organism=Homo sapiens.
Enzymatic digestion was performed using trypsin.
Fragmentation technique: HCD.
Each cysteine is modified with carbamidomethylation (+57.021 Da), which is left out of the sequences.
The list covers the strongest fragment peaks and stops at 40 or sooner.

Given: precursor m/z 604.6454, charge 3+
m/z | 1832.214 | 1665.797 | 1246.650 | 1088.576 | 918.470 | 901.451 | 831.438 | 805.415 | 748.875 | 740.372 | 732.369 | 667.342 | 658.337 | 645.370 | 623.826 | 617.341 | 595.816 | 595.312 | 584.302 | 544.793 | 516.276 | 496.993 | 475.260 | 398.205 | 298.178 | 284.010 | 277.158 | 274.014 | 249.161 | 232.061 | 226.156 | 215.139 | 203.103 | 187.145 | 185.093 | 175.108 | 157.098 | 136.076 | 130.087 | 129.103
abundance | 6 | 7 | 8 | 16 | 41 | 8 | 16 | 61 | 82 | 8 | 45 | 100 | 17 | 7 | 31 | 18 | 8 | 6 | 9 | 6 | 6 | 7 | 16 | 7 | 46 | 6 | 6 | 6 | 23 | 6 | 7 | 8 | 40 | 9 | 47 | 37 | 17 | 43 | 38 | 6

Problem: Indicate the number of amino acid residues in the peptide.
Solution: The peptide is 17 residues long.

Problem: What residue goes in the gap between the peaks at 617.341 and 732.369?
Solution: For a gap of 115.028, the match is asparagine (N) with deamidation, with residue mass 115.027.

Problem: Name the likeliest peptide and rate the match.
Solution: TTLYSGTGLSVN(+0.98)RENAK
Certainty: very strong, 98%

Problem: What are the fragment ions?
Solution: 667.342 y13^2+ | 748.875 y14^2+ | 805.415 y15^2+ | 185.093 b2-H2O | 298.178 b3-H2O | 732.369 y6 | 136.076 immonium Y | 918.470 y8 | 203.103 b2 | 130.087 y1-NH3 | 175.108 a2 | 623.826 y12^2+ | 249.161 int(LY-CO) | 617.341 y5 | 658.337 y13-H2O^2+ | 1088.576 y10 | 831.438 y7 | 187.145 int(TL-CO) | 215.139 int(TL) | 740.372 y14-NH3^2+ | 1246.650 y12 | 901.451 y8-NH3 | 595.816 y11^2+ 13C | 1665.797 b16 | 129.103 y1-H2O | 277.158 int(LY) | 595.312 y11^2+ | 544.793 y10^2+ | 516.276 y9^2+

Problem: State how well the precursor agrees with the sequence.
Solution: Theoretical m/z = 604.6426, thus error = +4.6 ppm.

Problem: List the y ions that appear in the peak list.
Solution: y5, y6, y7, y8, y9, y10, y11, y12, y13, y14 and y15.